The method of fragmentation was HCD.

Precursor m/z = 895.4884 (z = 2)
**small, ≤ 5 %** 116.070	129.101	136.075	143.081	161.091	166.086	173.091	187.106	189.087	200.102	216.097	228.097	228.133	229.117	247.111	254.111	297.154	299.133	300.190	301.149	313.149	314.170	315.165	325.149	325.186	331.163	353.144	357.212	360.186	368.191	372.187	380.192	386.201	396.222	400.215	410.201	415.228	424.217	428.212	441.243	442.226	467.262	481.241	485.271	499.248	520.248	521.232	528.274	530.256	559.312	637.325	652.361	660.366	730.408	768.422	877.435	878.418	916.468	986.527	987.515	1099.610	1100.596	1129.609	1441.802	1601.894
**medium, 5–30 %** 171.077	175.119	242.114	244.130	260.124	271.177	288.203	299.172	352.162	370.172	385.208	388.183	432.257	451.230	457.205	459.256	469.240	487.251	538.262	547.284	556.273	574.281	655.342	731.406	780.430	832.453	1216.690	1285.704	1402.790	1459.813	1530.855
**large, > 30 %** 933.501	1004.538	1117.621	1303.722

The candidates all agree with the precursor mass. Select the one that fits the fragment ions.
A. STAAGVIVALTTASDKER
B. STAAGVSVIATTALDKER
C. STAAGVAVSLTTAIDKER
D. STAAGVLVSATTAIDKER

STAAGVSVIATTALDKER, listed as B.

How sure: secure, 99%
Marked peaks:
143.08 → int(AA)
161.09 → a2+
171.08 → b2-H2O+
173.09 → int(TA)
175.12 → y1+
187.11 → int(VS)
189.09 → b2+
200.10 → int(AAG)
228.13 → int(AGV)
229.12 → int(LD)
242.11 → b3-H2O+
244.13 → int(DK)
260.12 → b3+
299.17 → int(AAGV)
300.19 → int(SVI)
301.15 → int(TAAG)
313.15 → b4-H2O+
315.17 → int(AGVS)
331.16 → b4+
357.21 → int(LDK)
360.19 → a5+
370.17 → b5-H2O+
388.18 → b5+
415.23 → y3-NH3+
432.26 → y3+
459.26 → a6+
469.24 → b6-H2O+
487.25 → b6+
530.26 → y4-NH3+
547.28 → y4+
556.27 → b7-H2O+
559.31 → y10++
574.28 → b7+
652.36 → y12++
655.34 → b8-H2O+
660.37 → y5+
730.41 → y14++
731.41 → y6+
768.42 → b9-H2O+
832.45 → y7+
916.47 → y8-NH3+
933.50 → y8+
986.53 → y9-H2O+
987.52 → y9-NH3+
1004.54 → y9+
1099.61 → y10-H2O+
1100.60 → y10-NH3+
1117.62 → y10+
1216.69 → y11+
1285.70 → y12-H2O+
1303.72 → y12+
1402.79 → y13+
1441.80 → y14-H2O+
1459.81 → y14+
1530.86 → y15+
1601.89 → y16+